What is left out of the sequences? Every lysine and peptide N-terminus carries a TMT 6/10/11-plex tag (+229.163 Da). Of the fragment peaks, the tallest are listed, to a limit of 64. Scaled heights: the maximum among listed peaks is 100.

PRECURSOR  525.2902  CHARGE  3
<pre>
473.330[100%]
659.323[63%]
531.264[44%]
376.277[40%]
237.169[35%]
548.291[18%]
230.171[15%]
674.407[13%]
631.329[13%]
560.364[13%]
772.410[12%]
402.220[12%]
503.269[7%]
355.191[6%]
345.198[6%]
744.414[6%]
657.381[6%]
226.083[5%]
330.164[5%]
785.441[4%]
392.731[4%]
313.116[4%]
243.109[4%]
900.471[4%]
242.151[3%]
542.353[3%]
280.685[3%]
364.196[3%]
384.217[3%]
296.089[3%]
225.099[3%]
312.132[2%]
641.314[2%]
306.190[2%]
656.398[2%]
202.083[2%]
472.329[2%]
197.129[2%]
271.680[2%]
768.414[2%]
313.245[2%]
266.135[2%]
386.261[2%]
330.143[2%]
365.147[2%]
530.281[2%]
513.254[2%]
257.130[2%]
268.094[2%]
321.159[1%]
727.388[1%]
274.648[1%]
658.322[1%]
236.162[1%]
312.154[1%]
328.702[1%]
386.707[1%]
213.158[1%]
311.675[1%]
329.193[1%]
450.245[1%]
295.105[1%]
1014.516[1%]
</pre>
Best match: DGEQIQNSPK (confidence 99%)
Modifications: only the fixed ones
Formula: C61[13C]8H114N16[15N]2O23
Calculated mass: 1572.8513 Da
Precursor error: -1.6 ppm
Bonds covered: 9 of 9
Protein: Stretchin-Mlck, isoform R (Strn-Mlck, A1ZA73)
Order not shown by the fragments: none
Explained peaks: {"376.277": "y(1)", "473.330": "y(2)", "237.169": "y(2)++", "560.364": "y(3)", "280.685": "y(3)++", "674.407": "y(4)", "345.198": "b(1)", "402.220": "b(2)", "531.264": "b(3)", "659.323": "b(4)", "772.410": "b(5)", "900.471": "b(6)", "1014.516": "b(7)", "542.353": "y(3)-H2O", "271.680": "y(3)-H2O++", "656.398": "y(4)-H2O", "657.381": "y(4)-NH3", "328.702": "y(4)-H2O++", "329.193": "y(4)-NH3++", "785.441": "y(5)-NH3", "392.731": "y(5)-H2O++", "513.254": "b(3)-H2O", "641.314": "b(4)-H2O", "503.269": "a(3)", "631.329": "a(4)", "744.414": "a(5)", "202.083": "int(NS)", "242.151": "int(QI)", "243.109": "int(QN)", "312.132": "int(QNS-H2O)", "330.143": "int(QNS)", "230.171": "whole tag"}

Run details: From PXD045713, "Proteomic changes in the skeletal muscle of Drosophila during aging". Sample origin: Drosophila melanogaster. Sample conditions: run type: fraction series; strain: w1118; material: thorax (skeletal muscle), male; mixed conditions: age 1 week and 8 weeks; fraction: 1. The protease used was trypsin. Run on Orbitrap Fusion, fragmented with HCD.